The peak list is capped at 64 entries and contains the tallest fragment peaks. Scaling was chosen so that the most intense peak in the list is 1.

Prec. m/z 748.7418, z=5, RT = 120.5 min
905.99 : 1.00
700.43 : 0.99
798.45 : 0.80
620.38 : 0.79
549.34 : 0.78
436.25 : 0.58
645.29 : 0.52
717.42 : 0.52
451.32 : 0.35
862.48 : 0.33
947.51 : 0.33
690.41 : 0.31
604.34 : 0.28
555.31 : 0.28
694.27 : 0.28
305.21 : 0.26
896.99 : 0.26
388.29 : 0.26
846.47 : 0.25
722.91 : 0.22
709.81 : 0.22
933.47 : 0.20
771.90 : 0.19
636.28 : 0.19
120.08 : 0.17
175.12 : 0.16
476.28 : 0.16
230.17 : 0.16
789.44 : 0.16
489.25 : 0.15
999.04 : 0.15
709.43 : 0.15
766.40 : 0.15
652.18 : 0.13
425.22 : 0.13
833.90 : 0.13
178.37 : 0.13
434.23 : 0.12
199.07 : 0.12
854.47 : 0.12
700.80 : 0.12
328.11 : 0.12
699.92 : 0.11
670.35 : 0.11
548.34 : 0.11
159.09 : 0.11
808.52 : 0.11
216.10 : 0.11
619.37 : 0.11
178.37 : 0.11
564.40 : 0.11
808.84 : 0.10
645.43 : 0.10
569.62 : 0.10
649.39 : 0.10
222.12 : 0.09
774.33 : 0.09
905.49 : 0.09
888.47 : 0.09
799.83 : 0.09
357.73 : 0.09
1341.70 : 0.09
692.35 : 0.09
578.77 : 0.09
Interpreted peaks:
- 175.12: y1
- 476.28: y4
- 604.34: y5
- 717.42: y6
- 846.47: y7
- 947.51: y8
- 690.41: y9++
- 798.45: y11++
- 862.48: y12++
- 905.99: y13++
- 999.04: y15++
- 436.25: b1
- 549.34: b2
- 620.38: b3
- 789.44: y11-H2O++
- 896.99: y13-H2O++
- 933.47: b6-H3PO4
- 216.10: internal SQ
- 548.34: internal DK[TMTpro]
- 649.39: internal TDK[TMTpro]
- 305.21: intact tag
Peptide candidates: {"[TMTpro]-MLAES[Phospho]DDS[Phospho]GDEESVSQTDK[TMTpro]TELQSTLR": 0.95}
Mods: a TMTpro tag on the N-terminus, phosphorylation on S5, phosphorylation on S8 and a TMTpro tag on K19; Theoretical neutral mass: 3738.6717 Da; Precursor mass error: +0.2 ppm; Share of listed intensity explained: 51%; From protein: Oxysterol-binding protein 1 (Osbp, Q3B7Z2); Position in protein: 184-210; Order not shown by the fragments: E4-E12, S13-V14, T17-D18, S24-L26

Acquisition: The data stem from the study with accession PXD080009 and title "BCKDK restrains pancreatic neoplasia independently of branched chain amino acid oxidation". Biological source: Mus musculus. Recorded for this sample: material: pancreas tissue; extract: phosphopeptide enrichment (Fe-NTA). Digestion was done with trypsin. The measurements used Orbitrap Fusion Lumos as the mass spectrometer and HCD for fragmentation.